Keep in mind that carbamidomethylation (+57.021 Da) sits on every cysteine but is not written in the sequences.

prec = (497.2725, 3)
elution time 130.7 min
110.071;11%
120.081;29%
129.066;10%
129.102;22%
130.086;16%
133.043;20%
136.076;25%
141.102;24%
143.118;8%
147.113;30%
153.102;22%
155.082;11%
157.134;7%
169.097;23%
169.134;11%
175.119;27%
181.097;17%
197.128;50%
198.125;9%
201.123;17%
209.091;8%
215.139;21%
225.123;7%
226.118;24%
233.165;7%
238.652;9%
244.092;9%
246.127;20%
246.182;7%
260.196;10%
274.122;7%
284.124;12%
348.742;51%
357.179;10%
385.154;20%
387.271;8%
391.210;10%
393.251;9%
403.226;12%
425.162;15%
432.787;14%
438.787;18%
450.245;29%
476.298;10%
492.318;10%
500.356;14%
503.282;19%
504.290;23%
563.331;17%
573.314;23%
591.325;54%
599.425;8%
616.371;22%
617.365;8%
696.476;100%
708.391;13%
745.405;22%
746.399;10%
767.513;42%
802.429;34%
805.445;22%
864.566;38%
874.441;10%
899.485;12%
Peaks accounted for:
mz,ion
147.113,y(1) +K
260.196,y(2) +I
503.282,y(4) +DQ
616.371,y(5) +L
802.429,y(7) +GE
899.485,y(8) +P
450.245,y(8)^2
391.210,b(3) +ARY
504.290,b(4) +L
591.325,b(5) +S
745.405,b(7) +PG
874.441,b(8) +E
129.102,y(1)-H2O
130.086,y(1)-NH3
573.314,b(5)-H2O
476.298,a(4)
563.331,a(5)
284.124,PGE internal
357.179,LDQ internal
136.076,Y immonium
Best candidate: ARYLSPGELDQIK
How sure: 99%
Modifications: none | Molecular formula: C66H108N18O21 | Calculated mass: 1488.7936 Da | Precursor error: +1.4 ppm | Matched intensity: 33% | Precursor neutral mass: 1488.796 Da | Specificity: one end was not made by the enzyme | Order taken from the database: A1-Y3, D10-Q11

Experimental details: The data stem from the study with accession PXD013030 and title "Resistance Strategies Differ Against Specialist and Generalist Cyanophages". Experimental condition: organism: Synechococcus; treatment: cyanophage infection. The proteins were cleaved with trypsin. Measured on Q Exactive (HCD).